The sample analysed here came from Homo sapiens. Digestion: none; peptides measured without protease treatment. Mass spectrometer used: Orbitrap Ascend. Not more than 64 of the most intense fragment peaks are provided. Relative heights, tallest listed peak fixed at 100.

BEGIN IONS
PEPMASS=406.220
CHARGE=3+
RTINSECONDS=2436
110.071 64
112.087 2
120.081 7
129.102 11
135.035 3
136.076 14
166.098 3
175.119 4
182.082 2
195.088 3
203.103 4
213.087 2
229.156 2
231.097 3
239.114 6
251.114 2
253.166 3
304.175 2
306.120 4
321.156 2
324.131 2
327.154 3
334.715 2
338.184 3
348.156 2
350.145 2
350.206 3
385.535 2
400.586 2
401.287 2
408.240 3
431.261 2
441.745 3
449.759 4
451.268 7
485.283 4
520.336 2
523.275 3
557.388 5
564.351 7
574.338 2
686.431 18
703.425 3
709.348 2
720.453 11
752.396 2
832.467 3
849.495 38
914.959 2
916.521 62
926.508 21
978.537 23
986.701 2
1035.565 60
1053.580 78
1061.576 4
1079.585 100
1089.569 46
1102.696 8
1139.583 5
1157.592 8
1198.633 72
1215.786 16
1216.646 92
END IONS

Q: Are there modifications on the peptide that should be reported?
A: None.

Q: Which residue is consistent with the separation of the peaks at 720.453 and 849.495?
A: Here the gap is 129.042, a match for glutamate (E) with its residue mass of 129.043.

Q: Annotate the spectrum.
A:
- 182.082: y1 +Y
- 338.184: y2 +R
- 451.268: y3 +L
- 564.351: y4 +L
- 720.453: y5 +R
- 849.495: y6 +E
- 978.537: y7 +E
- 1079.585: y8 +T
- 239.114: b2 +HT
- 327.154: b5++ +EER
- 1035.565: b8 +LLR
- 321.156: y2-NH3
- 703.425: y5-NH3
- 832.467: y6-NH3
- 1061.576: y8-H2O
- 350.145: b3-H2O
- 1216.646: prec
- 110.071: H immonium
- 112.087: R-NH3 immonium
- 136.076: Y immonium

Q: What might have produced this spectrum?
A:
- HTEERLLRY, 0.99